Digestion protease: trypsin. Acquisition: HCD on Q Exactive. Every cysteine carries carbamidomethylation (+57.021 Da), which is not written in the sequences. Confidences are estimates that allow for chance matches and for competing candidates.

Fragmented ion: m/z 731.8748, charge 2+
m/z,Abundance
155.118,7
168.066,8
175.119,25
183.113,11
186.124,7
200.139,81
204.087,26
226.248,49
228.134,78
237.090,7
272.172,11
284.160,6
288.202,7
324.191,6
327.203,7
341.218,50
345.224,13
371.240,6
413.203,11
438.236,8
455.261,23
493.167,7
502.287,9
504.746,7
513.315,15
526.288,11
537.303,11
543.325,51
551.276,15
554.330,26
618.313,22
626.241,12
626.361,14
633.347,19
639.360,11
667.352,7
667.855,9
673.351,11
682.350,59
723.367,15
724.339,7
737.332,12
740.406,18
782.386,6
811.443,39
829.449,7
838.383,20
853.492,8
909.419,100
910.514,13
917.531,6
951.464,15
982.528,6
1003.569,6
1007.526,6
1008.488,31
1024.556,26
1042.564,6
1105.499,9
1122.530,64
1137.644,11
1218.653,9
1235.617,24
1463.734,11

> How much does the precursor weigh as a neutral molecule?
A neutral mass of 1461.735 Da follows from (m/z − 1.00728) × 2.

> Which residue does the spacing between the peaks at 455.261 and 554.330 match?
The residue mass of valine (V) is 99.068, which matches the gap of 99.069.

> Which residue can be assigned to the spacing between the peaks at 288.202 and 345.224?
The interval measures 57.022 and matches glycine (G), residue mass 57.021.

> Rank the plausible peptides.
NLLNVGQT(ph)PTGIR
Certainty: secure

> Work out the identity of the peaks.
* 175.119 = y1
* 200.139 = a2
* 228.134 = b2
* 288.202 = y2
* 324.191 = b3-NH3
* 327.203 = int(LNV)
* 341.218 = b3
* 345.224 = y3
* 438.236 = b4-NH3
* 455.261 = b4
* 504.746 = y9^2+
* 537.303 = b5-NH3
* 543.325 = y5
* 554.330 = b5
* 618.313 = y11^2+
* 626.361 = y6-H3PO4
* 723.367 = precursor-NH3^2+
* 724.339 = y6
* 811.443 = y8-H3PO4
* 909.419 = y8
* 910.514 = y9-H3PO4
* 1008.488 = y9
* 1024.556 = y10-H3PO4
* 1105.499 = y10-NH3
* 1122.530 = y10
* 1137.644 = y11-H3PO4
* 1235.617 = y11

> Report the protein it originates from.
Alpha-dioxygenase 1 (DOX1, Q9SGH6), residues 70 to 82 (not unique: other genes encoding it, 3).

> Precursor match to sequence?
The calculated m/z is 731.8743, so the error is +0.7 ppm.

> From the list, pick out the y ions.
y1, y2, y3, y5, y6, y8, y9, y10 and y11.

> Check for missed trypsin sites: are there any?
No missed cleavages.